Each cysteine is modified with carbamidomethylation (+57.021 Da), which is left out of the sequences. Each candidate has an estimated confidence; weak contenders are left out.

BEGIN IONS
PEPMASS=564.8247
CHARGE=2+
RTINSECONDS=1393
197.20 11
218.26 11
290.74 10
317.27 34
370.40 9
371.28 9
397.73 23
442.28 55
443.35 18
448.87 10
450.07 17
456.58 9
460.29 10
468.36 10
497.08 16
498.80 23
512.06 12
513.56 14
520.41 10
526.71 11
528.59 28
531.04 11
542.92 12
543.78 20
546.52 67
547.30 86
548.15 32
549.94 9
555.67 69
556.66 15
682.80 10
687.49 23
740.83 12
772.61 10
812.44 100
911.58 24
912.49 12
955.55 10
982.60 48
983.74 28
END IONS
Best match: GRLDGALEVAK
Confidence: 0.98
Elemental formula: C48H85N15O16
Matched intensity: 46%
Cleavages seen: 4 of 10
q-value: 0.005
Protein match: Retrotransposon hot spot (RHS) protein, putative (3B10.235, Q584M5)
Order taken from the database: G1-D4, G5-E8
Fragment assignments: b8 at 812.44; precursor-H2O++ at 555.67; b4 at 442.28; b10 at 982.60; y3 at 317.27; b10 isotope at 983.74; b9 at 911.58; y7 at 687.49; b4 isotope at 443.35; b9 isotope at 912.49; b2-NH3 at 197.20; y2 at 218.26

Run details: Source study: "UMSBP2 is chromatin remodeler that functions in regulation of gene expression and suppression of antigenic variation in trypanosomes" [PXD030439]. Taxonomy: Trypanosoma brucei. Conditions of this sample: material: cell lysate; treatment: affinity pull-down with TbUMSBP2 bait; extract: high-salt eluate, SDS-PAGE gel band, tryptic digest. Proteolysis was carried out with trypsin. How were the spectra acquired? On LTQ Orbitrap, using CID. Low-resolution MS/MS; allow 0.5 m/z on fragment masses.